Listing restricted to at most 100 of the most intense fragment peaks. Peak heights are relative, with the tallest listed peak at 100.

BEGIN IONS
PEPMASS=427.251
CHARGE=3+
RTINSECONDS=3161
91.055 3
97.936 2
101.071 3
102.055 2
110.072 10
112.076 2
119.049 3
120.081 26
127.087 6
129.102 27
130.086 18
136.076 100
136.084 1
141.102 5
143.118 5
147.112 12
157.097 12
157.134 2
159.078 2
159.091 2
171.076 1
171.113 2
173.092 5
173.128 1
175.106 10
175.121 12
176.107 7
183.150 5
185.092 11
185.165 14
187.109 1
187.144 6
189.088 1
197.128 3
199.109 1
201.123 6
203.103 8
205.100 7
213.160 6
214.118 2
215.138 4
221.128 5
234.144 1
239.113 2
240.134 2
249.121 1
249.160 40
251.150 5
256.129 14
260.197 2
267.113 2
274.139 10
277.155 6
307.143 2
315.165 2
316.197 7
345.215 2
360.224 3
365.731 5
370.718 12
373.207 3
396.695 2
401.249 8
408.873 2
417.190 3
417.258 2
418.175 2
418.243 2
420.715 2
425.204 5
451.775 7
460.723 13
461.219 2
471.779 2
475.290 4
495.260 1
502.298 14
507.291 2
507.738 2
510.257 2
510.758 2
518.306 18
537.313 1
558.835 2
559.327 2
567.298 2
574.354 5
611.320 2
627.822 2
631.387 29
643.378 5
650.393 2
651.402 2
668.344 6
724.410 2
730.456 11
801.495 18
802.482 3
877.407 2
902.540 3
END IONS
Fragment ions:
* 175.121 = y(1)
* 417.258 = y(3)
* 518.306 = y(4)
* 631.387 = y(5)
* 316.197 = y(5)(2+)
* 730.456 = y(6)
* 365.731 = y(6)(2+)
* 801.495 = y(7)
* 401.249 = y(7)(2+)
* 902.540 = y(8)
* 451.775 = y(8)(2+)
* 502.298 = y(9)(2+)
* 558.835 = y(10)(2+)
* 277.155 = b(2)
* 249.160 = a(2)
* 143.118 = AV-CO internal
* 171.113 = AV internal
* 173.092 = TA internal
* 175.106 = TT-CO internal
* 185.092 = TT-H2O internal
* 185.165 = VI-CO internal
* 187.144 = LT-CO internal
* 197.128 = LT-H2O internal
* 203.103 = TT internal
* 213.160 = VI internal
* 215.138 = LT internal
* 256.129 = TTA-H2O internal
* 274.139 = TTA internal
* 373.207 = TTAV internal
* 136.076 = imm. Y
Likeliest peptide: YLTTAVITNKR
Estimated confidence: 0.99
PTMs: none
Calculated mass: 1278.7296 Da
Matched intensity: 57%
Backbone bonds with an ion: 9 of 10
Measured neutral mass: 1278.731 Da

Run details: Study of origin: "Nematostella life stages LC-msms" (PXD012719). Taxonomy: Nematostella vectensis. The protease here was trypsin. Measured on Q Exactive (HCD).